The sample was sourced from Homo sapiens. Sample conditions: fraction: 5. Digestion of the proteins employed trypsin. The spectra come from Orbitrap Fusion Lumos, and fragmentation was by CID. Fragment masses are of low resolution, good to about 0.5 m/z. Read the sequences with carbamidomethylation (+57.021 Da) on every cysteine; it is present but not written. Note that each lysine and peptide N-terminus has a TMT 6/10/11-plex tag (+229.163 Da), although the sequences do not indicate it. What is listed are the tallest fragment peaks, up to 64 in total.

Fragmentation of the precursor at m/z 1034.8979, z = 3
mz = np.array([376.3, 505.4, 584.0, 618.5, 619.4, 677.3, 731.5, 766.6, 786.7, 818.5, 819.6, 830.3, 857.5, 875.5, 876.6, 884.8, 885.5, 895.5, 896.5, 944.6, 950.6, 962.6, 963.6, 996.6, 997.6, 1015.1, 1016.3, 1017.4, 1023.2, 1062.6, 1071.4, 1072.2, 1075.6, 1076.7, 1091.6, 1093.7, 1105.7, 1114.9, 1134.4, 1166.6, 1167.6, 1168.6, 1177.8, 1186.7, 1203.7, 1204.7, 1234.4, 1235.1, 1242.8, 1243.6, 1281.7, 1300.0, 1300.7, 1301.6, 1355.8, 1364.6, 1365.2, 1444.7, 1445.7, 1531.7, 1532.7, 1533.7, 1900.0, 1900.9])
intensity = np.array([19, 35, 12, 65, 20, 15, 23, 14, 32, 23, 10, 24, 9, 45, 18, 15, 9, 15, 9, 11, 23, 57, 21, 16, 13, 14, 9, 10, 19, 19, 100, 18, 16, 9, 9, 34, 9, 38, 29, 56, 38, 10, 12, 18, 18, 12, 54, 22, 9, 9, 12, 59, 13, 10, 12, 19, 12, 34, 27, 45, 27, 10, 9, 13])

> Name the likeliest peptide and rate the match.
{"FGFSNITGIDYSPSAIQLSGSIIEK": "99%"}

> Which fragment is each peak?
y_1 +K at 376.3, y_2 +E at 505.4, y_3 +I at 618.5, y_4 +I at 731.5, y_5 +S at 818.5, y_6 +G at 875.5, y_7 +S at 962.6, y_8 +L at 1075.6, y_9 +Q at 1203.7, y_13^2 at 786.7, y_14^2 +S at 830.3, b_6 at 895.5, b_7 +T at 996.6, b_9 +GI at 1166.6, b_9^2 at 584.0, b_10 +D at 1281.7, b_11 +Y at 1444.7, b_12 +S at 1531.7, b_12^2 at 766.6, b_16 at 1900.0, b_16^2 at 950.6, b_18^2 +QL at 1071.4, b_19^2 +S at 1114.9, b_23^2 at 1300.0, b_24^2 +E at 1364.6, y_6-H2O at 857.5, y_7-H2O at 944.6, b_19-H2O^2 at 1105.7, b_21-H2O^2 at 1177.8, b_22-H2O^2 at 1234.4, b_21^2 or y_9-NH3 at 1186.7, y_3 13C at 619.4, y_5 13C at 819.6, y_6 13C at 876.6, b_6 13C at 896.5, y_7 13C at 963.6, y_8 13C at 1076.7, b_9 13C at 1167.6, y_9 13C at 1204.7, b_11 13C at 1445.7, b_12 13C at 1532.7

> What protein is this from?
EEF1A lysine methyltransferase 2 (EEF1AKMT2, Q5JPI9), residues 100 to 124.